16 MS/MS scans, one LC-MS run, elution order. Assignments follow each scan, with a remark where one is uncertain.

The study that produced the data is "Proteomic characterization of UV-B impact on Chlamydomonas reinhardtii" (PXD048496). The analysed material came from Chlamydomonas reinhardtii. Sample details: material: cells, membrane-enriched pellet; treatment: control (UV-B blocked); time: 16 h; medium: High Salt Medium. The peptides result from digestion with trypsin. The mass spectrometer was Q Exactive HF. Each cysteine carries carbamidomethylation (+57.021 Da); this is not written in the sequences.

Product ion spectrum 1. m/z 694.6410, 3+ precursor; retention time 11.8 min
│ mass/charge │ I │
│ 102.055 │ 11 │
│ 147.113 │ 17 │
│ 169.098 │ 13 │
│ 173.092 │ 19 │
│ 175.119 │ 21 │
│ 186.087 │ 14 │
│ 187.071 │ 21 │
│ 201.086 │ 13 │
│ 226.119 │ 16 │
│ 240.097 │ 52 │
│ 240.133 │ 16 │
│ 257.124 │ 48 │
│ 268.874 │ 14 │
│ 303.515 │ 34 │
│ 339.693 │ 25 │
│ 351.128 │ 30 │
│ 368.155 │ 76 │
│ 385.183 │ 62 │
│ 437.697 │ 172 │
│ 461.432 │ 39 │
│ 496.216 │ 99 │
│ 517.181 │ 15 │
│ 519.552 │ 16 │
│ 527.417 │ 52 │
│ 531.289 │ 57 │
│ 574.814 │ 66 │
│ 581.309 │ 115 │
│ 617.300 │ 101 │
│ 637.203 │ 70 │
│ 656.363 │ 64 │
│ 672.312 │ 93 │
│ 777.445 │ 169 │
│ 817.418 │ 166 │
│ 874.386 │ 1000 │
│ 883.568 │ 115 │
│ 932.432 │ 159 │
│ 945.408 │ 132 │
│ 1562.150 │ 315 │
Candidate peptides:
* (pyro)-QQQQQQQGEAAPCDAAGQR | 90%
Order not fixed by the main ion series: Q1-Q2, Q5-A10, P12-C13, D14-Q18
Assignments:
| m/z | ion |
|---|---|
| 874.386 | y8 |
| 437.697 | y8^2+ |
| 945.408 | y9 |
| 617.300 | y6 |
| 496.216 | b4 |
| 368.155 | b3 |
| 385.183 | QQQ internal |
| 240.097 | b2 |
| 257.124 | QQ internal |
| 351.128 | b3-NH3 |
| 187.071 | GE internal |
| 175.119 | y1 |
| 173.092 | EA-CO internal |
| 240.133 | AAP internal |
| 186.087 | QG internal |
| 201.086 | EA internal |
| 169.098 | AP internal |
| 102.055 | Imm-E |

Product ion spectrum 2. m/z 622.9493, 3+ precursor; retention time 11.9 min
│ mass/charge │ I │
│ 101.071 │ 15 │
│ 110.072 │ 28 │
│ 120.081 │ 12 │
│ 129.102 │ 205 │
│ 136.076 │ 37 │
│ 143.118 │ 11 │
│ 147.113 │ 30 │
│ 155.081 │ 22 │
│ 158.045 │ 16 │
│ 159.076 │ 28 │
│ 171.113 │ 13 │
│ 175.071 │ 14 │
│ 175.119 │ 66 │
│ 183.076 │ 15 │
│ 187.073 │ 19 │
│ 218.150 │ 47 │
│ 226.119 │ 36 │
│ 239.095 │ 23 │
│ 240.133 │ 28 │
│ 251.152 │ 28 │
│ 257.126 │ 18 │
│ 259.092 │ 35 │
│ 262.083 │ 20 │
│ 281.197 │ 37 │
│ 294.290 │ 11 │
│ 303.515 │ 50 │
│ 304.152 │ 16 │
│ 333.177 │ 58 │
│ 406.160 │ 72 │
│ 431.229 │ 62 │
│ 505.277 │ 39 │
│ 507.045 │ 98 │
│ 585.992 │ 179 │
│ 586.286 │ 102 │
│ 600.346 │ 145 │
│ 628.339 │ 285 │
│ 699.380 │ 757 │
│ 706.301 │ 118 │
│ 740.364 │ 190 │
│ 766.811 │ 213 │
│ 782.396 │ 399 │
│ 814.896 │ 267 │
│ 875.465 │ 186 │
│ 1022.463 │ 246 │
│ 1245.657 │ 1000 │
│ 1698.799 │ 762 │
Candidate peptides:
* LRDTAAAM(ox)NACEDVDAK | 90%
Order not fixed by the main ion series: L1-A6, M8-V14
Assignments:
| m/z | ion |
|---|---|
| 699.380 | b7 |
| 628.339 | b6 |
| 129.102 | y1-H2O |
| 600.346 | a6 |
| 333.177 | y3 |
| 218.150 | y2 |
| 147.113 | y1 |

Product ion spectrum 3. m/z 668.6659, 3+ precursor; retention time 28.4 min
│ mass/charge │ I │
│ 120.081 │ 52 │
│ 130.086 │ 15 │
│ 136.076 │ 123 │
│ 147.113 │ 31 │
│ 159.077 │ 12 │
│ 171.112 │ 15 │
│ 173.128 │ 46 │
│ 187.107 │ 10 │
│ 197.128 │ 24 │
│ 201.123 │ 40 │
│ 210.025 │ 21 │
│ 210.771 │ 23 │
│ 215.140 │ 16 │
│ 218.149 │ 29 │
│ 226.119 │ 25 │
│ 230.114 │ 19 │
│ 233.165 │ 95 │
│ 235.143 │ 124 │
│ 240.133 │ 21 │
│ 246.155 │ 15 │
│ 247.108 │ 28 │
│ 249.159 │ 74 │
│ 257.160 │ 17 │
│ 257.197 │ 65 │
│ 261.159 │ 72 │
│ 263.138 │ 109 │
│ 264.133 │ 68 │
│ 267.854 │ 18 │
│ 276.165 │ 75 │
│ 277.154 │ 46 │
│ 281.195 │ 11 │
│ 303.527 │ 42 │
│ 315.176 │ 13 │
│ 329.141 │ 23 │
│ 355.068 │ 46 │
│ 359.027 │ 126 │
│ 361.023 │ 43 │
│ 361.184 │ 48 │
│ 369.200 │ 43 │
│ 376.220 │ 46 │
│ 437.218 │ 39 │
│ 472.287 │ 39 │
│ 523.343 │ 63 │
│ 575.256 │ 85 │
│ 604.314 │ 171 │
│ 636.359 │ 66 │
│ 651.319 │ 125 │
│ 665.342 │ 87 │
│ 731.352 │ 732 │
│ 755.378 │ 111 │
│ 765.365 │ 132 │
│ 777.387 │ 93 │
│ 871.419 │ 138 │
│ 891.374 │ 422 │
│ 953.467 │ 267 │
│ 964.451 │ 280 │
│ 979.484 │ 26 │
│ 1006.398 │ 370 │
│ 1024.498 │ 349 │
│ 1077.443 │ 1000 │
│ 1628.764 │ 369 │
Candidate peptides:
* VYIGSCTGGKTEDFISAAK | 90%
Order not fixed by the main ion series: V1-Y2, G4-I15, S16-A17
Assignments:
| m/z | ion |
|---|---|
| 1628.764 | b15 |
| 964.451 | y9-NH3 |
| 871.419 | y17^2+ |
| 235.143 | a2 |
| 136.076 | Imm-Y |
| 263.138 | b2 |
| 120.081 | Imm-F |
| 376.220 | b3 |
| 201.123 | y2-NH3 |
| 147.113 | y1 |
| 218.149 | y2 |
| 230.114 | SAA internal |
| 130.086 | y1-NH3 |

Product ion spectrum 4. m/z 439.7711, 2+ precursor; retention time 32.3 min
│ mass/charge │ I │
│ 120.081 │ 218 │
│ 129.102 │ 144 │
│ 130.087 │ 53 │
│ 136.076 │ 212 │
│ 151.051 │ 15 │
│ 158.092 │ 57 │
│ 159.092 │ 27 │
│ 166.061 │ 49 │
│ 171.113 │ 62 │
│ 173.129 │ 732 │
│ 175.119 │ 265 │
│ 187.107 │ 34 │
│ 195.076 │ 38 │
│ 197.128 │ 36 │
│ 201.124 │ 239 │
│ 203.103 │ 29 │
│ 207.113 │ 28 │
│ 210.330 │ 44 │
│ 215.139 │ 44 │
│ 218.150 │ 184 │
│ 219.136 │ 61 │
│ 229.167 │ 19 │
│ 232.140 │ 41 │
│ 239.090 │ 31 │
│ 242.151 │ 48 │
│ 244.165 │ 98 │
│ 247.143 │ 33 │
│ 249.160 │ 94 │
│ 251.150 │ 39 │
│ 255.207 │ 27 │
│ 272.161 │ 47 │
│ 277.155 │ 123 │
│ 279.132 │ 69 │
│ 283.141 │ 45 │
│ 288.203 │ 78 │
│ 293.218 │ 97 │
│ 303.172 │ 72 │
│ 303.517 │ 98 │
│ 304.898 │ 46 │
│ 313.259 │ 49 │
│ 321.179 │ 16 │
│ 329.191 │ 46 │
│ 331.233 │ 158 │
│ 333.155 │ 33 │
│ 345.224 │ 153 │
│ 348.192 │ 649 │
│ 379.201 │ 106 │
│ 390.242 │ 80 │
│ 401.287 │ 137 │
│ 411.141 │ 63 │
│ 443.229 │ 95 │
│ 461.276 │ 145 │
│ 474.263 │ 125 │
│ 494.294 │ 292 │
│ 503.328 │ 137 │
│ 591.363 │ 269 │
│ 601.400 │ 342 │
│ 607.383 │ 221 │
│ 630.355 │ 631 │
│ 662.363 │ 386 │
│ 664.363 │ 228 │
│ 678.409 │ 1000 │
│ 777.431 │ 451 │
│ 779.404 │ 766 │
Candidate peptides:
* SLALYIAK | 99%
Order not fixed by the main ion series: S1-L2, A7-K8
Assignments:
| m/z | ion |
|---|---|
| 678.409 | y6 |
| 173.129 | a2 |
| 348.192 | ALY internal |
| 494.294 | y4 |
| 201.124 | b2 |
| 607.383 | y5 |
| 136.076 | Imm-Y |
| 218.150 | y2 |
| 331.233 | y3 |
| 461.276 | LALY internal |
| 129.102 | y1-H2O |
| 244.165 | a3 |
| 390.242 | LYI internal |
| 130.087 | y1-NH3 |
| 272.161 | b3 |

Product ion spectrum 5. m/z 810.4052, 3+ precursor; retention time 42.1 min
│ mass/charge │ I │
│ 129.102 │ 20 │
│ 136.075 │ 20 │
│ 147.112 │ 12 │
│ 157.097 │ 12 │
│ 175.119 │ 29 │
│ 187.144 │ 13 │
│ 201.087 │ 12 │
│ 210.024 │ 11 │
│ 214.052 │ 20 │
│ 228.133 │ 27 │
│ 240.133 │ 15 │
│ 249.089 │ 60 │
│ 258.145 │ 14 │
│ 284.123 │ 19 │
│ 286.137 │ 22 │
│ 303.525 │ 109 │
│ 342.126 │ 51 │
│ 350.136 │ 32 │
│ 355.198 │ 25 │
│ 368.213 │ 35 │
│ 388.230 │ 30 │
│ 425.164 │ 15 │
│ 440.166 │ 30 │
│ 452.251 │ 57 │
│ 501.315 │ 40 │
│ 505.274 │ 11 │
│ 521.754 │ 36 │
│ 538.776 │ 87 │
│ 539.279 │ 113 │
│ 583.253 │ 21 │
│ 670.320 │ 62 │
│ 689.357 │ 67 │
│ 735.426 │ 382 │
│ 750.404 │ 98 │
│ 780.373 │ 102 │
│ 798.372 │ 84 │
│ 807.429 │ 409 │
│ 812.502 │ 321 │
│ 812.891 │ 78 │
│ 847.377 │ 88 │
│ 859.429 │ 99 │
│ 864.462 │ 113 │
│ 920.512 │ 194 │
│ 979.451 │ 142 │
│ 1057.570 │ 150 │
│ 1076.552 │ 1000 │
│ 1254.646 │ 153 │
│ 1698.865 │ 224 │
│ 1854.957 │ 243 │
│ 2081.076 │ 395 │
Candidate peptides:
* LGGGGQQAEILDVDPDEPHIAAAR | 90%
Order not fixed by the main ion series: L1-G3, G4-E9, I10-D14, P15-D16, P18-H19
Assignments:
| m/z | ion |
|---|---|
| 1076.552 | y10 |
| 735.426 | y7 |
| 864.462 | y8 |
| 539.279 | y10^2+ isotope |
| 538.776 | y10^2+ |
| 798.372 | b9 |
| 342.126 | PDE internal |
| 501.315 | y5 |
| 368.213 | y7^2+ |
| 388.230 | y4 |
| 175.119 | y1 |
| 228.133 | b3 |
| 201.087 | AE internal |

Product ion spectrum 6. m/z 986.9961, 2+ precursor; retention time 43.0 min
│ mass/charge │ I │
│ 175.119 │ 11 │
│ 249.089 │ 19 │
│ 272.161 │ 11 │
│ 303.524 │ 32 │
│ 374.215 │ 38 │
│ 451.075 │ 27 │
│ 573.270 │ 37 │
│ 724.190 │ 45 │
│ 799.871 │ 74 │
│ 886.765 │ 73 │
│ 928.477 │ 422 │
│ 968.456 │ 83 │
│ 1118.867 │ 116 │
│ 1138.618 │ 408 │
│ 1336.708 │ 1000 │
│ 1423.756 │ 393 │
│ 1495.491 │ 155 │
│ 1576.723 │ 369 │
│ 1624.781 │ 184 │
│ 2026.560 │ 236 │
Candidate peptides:
* AVTMM(ox)SPTPLPLSAADAQR | 55%
* AVTM(ox)MSPTPLPLSAADAQR | 35%
Assignments for the first candidate:
| m/z | ion |
|---|---|
| 1336.708 | y13 |
| 928.477 | y9 |
| 1138.618 | y11 |
| 1423.756 | y14 |
| 374.215 | y3 |
| 573.270 | b6-CH4SO |
| 175.119 | y1 |
| 272.161 | b3 |

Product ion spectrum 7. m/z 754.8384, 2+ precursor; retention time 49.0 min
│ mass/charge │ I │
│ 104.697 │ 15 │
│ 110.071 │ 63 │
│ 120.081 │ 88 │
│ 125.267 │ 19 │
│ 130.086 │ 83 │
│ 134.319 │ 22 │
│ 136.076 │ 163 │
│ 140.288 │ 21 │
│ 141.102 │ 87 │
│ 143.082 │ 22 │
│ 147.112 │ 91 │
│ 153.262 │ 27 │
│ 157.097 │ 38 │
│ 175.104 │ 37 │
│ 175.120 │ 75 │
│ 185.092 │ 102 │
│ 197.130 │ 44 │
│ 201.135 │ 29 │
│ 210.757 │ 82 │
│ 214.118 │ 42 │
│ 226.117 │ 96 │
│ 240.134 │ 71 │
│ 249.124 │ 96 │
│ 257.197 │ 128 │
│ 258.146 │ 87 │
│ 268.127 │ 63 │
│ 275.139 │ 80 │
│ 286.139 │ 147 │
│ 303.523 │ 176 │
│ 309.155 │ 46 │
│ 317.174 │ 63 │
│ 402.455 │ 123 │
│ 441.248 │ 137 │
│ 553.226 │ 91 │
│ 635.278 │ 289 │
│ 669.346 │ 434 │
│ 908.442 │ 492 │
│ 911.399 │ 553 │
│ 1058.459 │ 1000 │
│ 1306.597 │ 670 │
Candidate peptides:
* TTTFFEFCQAEK | 90%
Order not fixed by the main ion series: T3-F4, E6-F7, C8-E11
Assignments:
| m/z | ion |
|---|---|
| 1058.459 | y8 |
| 1306.597 | y10 |
| 911.399 | y7 |
| 635.278 | y5 |
| 286.139 | b3-H2O |
| 185.092 | b2-H2O |
| 249.124 | TF internal |
| 147.112 | y1 |
| 120.081 | Imm-F |
| 258.146 | y2-H2O |
| 130.086 | y1-NH3 |
| 175.104 | a2 |

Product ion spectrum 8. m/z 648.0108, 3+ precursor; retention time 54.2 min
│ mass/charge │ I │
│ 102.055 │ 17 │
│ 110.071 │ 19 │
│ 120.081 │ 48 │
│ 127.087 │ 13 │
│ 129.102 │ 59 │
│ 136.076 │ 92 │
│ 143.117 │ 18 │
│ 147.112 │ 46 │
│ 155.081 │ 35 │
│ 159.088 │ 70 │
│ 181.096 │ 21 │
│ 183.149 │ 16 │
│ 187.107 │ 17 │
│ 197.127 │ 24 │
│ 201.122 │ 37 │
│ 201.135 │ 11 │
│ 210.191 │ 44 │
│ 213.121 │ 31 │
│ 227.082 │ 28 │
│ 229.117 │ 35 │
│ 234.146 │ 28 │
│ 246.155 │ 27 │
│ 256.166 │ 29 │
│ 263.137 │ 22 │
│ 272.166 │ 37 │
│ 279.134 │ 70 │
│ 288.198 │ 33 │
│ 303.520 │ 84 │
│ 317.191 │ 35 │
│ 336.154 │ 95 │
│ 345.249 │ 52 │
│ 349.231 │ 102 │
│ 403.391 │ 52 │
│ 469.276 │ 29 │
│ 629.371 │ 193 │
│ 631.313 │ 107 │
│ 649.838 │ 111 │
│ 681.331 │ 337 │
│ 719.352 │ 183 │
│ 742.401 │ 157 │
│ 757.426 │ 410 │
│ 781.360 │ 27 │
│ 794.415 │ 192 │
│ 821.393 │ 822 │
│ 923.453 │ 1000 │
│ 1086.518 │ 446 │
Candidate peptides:
* SGPRPADLEYVQQALAAR | 90%
Order not fixed by the main ion series: S1-D7, Q13-L15, A17-R18
Assignments:
| m/z | ion |
|---|---|
| 923.453 | b9 |
| 1086.518 | b10 |
| 757.426 | y7 |
| 681.331 | b7 |
| 629.371 | y6 |
| 794.415 | b8 |
| 136.076 | Imm-Y |
| 201.122 | DL-CO internal |
| 229.117 | DL internal |
| 317.191 | y3 |
| 155.081 | GP internal |
| 256.166 | ALA internal |
| 246.155 | y2 |
| 263.137 | YV internal |
| 102.055 | Imm-E |
| 127.087 | GP-CO internal |

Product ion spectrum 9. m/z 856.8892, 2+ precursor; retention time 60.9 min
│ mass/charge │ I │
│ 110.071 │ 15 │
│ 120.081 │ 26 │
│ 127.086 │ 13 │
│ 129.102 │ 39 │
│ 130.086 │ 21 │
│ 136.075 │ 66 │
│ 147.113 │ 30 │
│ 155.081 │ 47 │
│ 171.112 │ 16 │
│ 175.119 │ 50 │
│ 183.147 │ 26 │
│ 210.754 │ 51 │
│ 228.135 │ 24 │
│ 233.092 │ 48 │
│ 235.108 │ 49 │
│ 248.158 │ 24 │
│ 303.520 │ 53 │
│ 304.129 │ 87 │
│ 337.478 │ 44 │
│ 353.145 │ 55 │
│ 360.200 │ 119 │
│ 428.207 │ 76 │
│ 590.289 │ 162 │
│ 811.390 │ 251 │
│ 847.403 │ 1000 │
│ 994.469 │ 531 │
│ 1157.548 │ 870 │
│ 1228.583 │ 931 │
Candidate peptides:
* YSAYAYFPFQDQGR | 90%
Order not fixed by the main ion series: Y1-Y4, P8-D11, Q12-G13
Assignments:
| m/z | ion |
|---|---|
| 847.403 | y7 |
| 1228.583 | y10 |
| 1157.548 | y9 |
| 994.469 | y8 |
| 360.200 | y3 |
| 304.129 | b3-H2O |
| 136.075 | Imm-Y |
| 175.119 | y1 |
| 235.108 | AY internal |
| 233.092 | b2-H2O |
| 120.081 | Imm-F |

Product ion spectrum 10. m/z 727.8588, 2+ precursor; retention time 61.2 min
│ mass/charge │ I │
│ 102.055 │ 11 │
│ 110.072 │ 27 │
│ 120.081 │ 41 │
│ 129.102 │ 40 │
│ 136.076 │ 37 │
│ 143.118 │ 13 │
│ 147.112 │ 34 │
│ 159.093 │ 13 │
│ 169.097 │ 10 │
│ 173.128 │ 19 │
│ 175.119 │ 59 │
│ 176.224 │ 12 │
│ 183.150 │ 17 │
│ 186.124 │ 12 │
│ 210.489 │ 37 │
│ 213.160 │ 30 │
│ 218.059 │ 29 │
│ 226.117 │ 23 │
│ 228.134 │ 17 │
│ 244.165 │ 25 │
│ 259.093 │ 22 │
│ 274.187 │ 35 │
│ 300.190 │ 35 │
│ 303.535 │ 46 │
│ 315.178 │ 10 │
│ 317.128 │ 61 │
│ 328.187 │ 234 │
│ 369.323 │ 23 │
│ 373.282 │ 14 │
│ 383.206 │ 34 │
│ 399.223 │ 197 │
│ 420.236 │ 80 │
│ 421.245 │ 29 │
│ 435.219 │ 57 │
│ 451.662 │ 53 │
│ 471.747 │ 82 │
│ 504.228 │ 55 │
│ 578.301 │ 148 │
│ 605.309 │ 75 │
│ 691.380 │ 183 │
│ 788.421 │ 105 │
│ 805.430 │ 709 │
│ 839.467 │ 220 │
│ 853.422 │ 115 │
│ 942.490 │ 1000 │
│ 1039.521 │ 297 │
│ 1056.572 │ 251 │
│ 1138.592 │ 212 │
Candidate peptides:
* GCVVWFTGLSGSGK | 90%
Order not fixed by the main ion series: G1-C2, W5-L9, S10-G13
Assignments:
| m/z | ion |
|---|---|
| 1039.521 | y10 |
| 1138.592 | y11 |
| 317.128 | b3 |
| 435.219 | y5 |
| 120.081 | Imm-F |
| 129.102 | y1-H2O |
| 147.112 | y1 |
| 218.059 | b2 |
| 159.093 | Imm-W |
| 186.124 | y2-H2O |

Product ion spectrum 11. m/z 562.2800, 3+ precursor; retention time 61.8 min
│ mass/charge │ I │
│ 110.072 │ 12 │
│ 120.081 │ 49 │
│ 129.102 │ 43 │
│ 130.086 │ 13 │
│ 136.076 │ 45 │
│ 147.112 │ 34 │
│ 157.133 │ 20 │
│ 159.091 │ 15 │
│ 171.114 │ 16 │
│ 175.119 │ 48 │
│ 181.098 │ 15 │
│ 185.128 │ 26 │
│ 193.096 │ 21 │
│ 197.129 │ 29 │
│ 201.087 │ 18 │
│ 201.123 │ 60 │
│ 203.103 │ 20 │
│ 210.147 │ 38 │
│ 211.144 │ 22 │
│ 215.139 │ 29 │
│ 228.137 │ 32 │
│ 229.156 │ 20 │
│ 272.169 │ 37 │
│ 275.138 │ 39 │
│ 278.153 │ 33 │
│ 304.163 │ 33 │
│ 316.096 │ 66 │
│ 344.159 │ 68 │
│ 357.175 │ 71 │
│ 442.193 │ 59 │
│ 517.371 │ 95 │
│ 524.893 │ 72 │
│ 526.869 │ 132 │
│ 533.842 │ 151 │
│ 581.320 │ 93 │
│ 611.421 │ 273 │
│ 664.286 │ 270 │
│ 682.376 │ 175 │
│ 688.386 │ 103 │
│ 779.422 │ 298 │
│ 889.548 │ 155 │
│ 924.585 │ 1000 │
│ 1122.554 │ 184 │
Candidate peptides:
* LENFCIEPTSFTVK | 90%
Order not fixed by the main ion series: L1-N3, F4-C5, I6-E7, S10-V13
Assignments:
| m/z | ion |
|---|---|
| 779.422 | y7 |
| 664.286 | b5 |
| 682.376 | y6 |
| 581.320 | y5 |
| 357.175 | b3 |
| 120.081 | Imm-F |
| 129.102 | y1-H2O |
| 147.112 | y1 |
| 215.139 | a2 |
| 229.156 | y2-NH3 |
| 130.086 | y1-NH3 |

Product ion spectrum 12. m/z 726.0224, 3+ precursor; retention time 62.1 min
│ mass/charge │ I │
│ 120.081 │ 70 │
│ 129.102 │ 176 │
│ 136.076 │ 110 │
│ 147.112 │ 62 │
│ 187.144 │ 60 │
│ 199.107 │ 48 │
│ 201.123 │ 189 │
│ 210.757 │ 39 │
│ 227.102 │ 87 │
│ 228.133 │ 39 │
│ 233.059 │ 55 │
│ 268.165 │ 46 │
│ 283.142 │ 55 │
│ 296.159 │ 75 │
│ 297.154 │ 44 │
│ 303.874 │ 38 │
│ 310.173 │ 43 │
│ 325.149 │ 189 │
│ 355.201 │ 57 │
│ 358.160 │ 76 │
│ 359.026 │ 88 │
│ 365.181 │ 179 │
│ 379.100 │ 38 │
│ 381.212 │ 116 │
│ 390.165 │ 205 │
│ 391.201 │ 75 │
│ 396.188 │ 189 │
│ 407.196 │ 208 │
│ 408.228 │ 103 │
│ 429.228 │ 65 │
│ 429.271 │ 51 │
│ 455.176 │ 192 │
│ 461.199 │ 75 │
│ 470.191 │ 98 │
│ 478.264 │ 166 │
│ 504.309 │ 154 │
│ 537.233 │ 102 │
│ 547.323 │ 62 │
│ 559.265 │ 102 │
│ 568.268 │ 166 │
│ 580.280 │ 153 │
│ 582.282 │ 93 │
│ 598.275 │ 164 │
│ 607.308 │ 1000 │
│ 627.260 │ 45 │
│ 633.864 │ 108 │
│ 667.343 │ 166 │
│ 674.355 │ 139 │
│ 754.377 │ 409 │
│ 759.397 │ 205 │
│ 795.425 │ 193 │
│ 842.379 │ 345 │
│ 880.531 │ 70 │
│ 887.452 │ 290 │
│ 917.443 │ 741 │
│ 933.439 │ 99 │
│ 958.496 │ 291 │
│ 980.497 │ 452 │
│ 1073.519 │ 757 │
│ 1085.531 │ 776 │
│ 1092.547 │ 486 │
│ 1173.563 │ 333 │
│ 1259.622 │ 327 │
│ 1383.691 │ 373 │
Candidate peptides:
* EVEDLVKYDPAYFPEYAK | 90%
Order not fixed by the main ion series: E1-E3, D4-D9, P10-A11, P14-E15, Y16-A17
Assignments:
| m/z | ion |
|---|---|
| 607.308 | y5 |
| 1085.531 | y9 |
| 1073.519 | b9-H2O |
| 917.443 | y7 |
| 754.377 | y6 |
| 1259.622 | b11 |
| 958.496 | b8-H2O |
| 390.165 | PEY internal |
| 795.425 | b7-H2O |
| 455.176 | b4-H2O |
| 201.123 | a2 |
| 129.102 | y1-H2O |
| 568.268 | b5-H2O |
| 381.212 | y3 |
| 136.076 | Imm-Y |
| 537.233 | YFPE internal |
| 227.102 | PE internal |
| 358.160 | b3 |
| 461.199 | PEYA internal |
| 120.081 | Imm-F |
| 147.112 | y1 |
| 199.107 | PE-CO internal |

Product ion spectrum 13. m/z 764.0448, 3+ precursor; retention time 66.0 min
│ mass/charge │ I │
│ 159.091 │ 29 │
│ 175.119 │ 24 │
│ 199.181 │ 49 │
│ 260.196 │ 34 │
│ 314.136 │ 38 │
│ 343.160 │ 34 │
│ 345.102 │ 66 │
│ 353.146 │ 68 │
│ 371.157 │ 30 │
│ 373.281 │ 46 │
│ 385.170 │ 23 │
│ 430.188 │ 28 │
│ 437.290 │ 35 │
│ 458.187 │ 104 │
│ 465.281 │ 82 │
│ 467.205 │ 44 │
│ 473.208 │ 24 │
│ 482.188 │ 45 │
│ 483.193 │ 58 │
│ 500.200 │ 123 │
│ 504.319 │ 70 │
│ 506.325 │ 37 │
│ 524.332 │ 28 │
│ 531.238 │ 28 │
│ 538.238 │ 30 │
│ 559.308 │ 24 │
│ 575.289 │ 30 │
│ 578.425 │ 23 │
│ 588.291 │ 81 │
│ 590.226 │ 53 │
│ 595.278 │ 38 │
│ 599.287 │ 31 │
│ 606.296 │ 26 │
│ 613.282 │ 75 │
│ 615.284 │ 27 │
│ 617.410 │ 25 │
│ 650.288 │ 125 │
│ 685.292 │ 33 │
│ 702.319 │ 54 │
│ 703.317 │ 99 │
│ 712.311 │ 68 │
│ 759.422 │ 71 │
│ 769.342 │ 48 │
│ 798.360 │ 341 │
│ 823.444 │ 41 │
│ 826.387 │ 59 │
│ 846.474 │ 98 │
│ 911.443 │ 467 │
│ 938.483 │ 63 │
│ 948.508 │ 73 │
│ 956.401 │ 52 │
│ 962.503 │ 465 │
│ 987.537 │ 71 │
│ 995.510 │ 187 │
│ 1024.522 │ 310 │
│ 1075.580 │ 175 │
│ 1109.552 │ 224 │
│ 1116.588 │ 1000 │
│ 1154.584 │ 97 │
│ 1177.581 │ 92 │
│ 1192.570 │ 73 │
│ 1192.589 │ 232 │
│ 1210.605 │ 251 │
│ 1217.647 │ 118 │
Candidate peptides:
* ANWQVVNCTTPANYFHVLR | 90%
Order not fixed by the main ion series: A1-T9, P11-A12, N13-F15, H16-L18
Assignments:
| m/z | ion |
|---|---|
| 1116.588 | y9 |
| 1217.647 | y10 |
| 948.508 | y7 |
| 159.091 | Imm-W |
| 524.332 | y4 |
| 175.119 | y1 |

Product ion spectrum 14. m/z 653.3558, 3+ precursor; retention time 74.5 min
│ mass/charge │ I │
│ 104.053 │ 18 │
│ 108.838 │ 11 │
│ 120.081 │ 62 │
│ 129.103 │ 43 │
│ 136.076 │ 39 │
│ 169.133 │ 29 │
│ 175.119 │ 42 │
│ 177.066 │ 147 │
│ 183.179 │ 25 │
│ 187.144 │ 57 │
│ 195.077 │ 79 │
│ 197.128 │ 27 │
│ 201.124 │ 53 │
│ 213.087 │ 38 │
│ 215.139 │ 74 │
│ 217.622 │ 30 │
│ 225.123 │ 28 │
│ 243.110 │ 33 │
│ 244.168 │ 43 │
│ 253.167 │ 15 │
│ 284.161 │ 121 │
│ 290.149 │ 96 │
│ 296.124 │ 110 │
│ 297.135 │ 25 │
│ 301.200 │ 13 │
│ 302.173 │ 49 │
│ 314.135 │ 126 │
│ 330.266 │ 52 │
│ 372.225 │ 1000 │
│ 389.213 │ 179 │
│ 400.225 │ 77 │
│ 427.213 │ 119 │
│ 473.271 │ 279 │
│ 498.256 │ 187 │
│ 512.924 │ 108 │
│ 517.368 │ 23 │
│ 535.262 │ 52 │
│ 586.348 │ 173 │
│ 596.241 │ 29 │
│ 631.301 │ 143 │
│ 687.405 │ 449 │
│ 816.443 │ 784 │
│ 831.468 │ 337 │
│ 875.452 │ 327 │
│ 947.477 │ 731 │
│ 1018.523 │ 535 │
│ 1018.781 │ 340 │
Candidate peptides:
* LSTIVPDTLAMETLTPGAK | 99%
Order not fixed by the main ion series: L1-S2, I4-L9, P16-K19
Assignments:
| m/z | ion |
|---|---|
| 372.225 | y4 |
| 816.443 | y8 |
| 947.477 | y9 |
| 1018.523 | y10 |
| 687.405 | y7 |
| 473.271 | y5 |
| 498.256 | PDTLA internal |
| 586.348 | y6 |
| 314.135 | PDT internal |
| 284.161 | b3-H2O |
| 296.124 | PDT-H2O internal |
| 215.139 | TI internal |
| 187.144 | TI-CO internal |
| 201.124 | b2 |
| 302.173 | b3 |
| 129.103 | y1-H2O |
| 213.087 | PD internal |
| 169.133 | VP-CO internal |
| 197.128 | VP internal |
| 104.053 | Imm-M |

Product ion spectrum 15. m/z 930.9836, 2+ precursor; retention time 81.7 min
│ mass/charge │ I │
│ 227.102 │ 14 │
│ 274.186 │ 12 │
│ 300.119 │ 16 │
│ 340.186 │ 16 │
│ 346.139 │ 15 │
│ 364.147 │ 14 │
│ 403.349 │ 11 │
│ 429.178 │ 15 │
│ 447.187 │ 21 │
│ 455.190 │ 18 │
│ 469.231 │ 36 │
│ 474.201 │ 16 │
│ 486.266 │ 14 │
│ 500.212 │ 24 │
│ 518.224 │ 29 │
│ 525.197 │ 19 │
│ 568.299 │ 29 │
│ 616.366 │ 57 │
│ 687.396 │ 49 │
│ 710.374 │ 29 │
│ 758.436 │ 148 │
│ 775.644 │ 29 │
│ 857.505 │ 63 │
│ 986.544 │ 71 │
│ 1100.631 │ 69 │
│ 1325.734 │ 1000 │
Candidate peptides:
* FDTTAPELEVAAGELGIK | 90%
Order not fixed by the main ion series: F1-T3, T4-A5, P6-L8, G13-K18
Assignments:
| m/z | ion |
|---|---|
| 1325.734 | y13 |
| 758.436 | y8 |
| 986.544 | y10 |
| 857.505 | y9 |
| 616.366 | y6 |
| 687.396 | y7 |
| 518.224 | b5-H2O |
| 447.187 | b4-H2O |
| 340.186 | PEL internal |
| 346.139 | b3-H2O |
| 227.102 | PE internal |
| 364.147 | b3 |

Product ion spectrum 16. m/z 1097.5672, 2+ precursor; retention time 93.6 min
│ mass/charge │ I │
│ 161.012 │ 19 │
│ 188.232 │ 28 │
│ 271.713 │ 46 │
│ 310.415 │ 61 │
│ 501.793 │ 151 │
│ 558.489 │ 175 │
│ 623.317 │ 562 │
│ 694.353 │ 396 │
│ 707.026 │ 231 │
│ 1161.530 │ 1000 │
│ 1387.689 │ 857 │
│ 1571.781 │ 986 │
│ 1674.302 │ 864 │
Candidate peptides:
* (pyro)-QIANNVAIIIGQQEEMNAVR | 60%
Assignments:
| m/z | ion |
|---|---|
| 1161.530 | y10 |
| 1387.689 | y12 |
| 623.317 | b6 |
| 694.353 | b7 |